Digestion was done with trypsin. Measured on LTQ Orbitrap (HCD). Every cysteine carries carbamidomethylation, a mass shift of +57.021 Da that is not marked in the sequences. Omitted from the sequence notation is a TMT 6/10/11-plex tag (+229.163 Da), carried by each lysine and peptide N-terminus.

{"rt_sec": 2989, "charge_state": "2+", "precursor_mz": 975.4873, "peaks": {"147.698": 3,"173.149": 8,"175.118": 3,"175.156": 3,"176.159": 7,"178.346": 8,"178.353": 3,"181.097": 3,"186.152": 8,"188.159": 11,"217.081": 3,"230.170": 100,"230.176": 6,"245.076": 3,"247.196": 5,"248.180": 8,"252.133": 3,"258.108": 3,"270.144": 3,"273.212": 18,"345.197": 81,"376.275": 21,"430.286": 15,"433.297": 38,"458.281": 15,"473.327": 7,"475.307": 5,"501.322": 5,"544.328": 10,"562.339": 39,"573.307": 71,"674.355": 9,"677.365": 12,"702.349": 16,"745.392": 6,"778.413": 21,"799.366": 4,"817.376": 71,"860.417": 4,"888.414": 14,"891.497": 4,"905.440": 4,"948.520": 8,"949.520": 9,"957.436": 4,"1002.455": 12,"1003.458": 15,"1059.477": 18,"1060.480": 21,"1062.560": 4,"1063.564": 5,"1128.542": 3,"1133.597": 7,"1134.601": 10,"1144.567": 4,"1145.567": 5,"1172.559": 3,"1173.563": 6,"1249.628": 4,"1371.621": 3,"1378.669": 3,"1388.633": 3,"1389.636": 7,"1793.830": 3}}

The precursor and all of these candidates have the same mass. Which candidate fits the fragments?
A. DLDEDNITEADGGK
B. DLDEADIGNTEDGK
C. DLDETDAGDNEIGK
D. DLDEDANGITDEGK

D = DLDEDANGITDEGK. Matched b and y ion counts: 9 for A, 11 for B, 6 for C and 19 for D.

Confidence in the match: 0.99
Fragment assignments: internal TD (217.081), whole tag (230.170), internal DE (245.076), b1 (345.197), y1 (376.275), a2 (430.286), y2 (433.297), b2 (458.281), y3-H2O (544.328), y3 (562.339), b3 (573.307), a4 (674.355), y4 (677.365), b4 (702.349), y5 (778.413), b5-H2O (799.366), b5 (817.376), a6 (860.417), b6 (888.414), y6 (891.497), y7 (948.520), y7 iso1 (949.520), b7 (1002.455), b7 iso1 (1003.458), b8 (1059.477), b8 iso1 (1060.480), y8 (1062.560), y8 iso1 (1063.564), y9 (1133.597), a9 (1144.567), a9 iso1 (1145.567), b9 (1172.559), b11-NH3 (1371.621), b11 (1388.633)